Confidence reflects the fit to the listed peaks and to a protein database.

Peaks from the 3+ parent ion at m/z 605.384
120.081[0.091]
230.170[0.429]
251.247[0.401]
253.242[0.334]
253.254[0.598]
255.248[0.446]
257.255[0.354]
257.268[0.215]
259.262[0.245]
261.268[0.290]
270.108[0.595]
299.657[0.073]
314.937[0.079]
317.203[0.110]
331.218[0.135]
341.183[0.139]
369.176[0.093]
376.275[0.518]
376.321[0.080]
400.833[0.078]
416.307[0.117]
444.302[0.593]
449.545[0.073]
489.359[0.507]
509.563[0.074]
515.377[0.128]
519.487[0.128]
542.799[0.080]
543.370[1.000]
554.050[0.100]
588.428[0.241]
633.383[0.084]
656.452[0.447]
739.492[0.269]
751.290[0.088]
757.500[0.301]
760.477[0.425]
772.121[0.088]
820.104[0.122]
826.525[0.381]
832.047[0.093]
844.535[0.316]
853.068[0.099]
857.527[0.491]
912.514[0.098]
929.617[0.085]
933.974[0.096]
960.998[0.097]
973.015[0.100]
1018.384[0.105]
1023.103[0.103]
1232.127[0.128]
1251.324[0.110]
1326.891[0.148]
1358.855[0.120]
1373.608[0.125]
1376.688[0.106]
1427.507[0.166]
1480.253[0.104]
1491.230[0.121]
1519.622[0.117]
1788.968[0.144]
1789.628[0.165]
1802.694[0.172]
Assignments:
  543.370 b(3)
  270.108 internal-PGD
  444.302 b(2)
  376.275 y(1)
  489.359 y(2)
  857.527 y(6)
  656.452 b(4)
  230.170 cleaved tag
  760.477 y(5)
  826.525 b(6)-H2O
  844.535 b(6)
  757.500 b(5)
  739.492 b(5)-H2O
  588.428 y(3)
  331.218 b(1)
  515.377 a(3)
  416.307 a(2)
  369.176 internal-PGDV
Peptide call: (tmt)-TLVITSLPGDVIK(tmt)
Match confidence: confident, 99%
PTMs: a TMT 6/10/11-plex tag on the N-terminus and a TMT 6/10/11-plex tag on K13; Molecular formula: C78[13C]8H150N16[15N]2O23; Calculated mass: 1813.1330 Da; Matched intensity: 50%; Cleavages seen: 11 of 12; Protein: DnaJ homolog subfamily A member 1 (MGAL_10B072769, A0A8B6BTV6); Residues: 284-296; Precursor neutral mass: 1813.130 Da; Residues whose order the peaks leave open: G9-D10

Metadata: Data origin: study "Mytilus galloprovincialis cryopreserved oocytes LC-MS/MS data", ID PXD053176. The sample analysed here came from Mytilus galloprovincialis. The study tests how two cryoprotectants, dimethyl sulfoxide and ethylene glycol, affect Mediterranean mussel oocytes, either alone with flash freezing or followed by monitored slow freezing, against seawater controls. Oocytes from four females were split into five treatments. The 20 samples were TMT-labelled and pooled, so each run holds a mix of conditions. Recorded for this sample: material: oocytes; multiplexed conditions: seawater control, DMSO 1.5 M, ethylene glycol 1.5 M, each cryoprotectant with flash freezing or monitored slow freezing; fraction: 7. Digestion was done with trypsin. Instrument | LTQ Orbitrap Elite.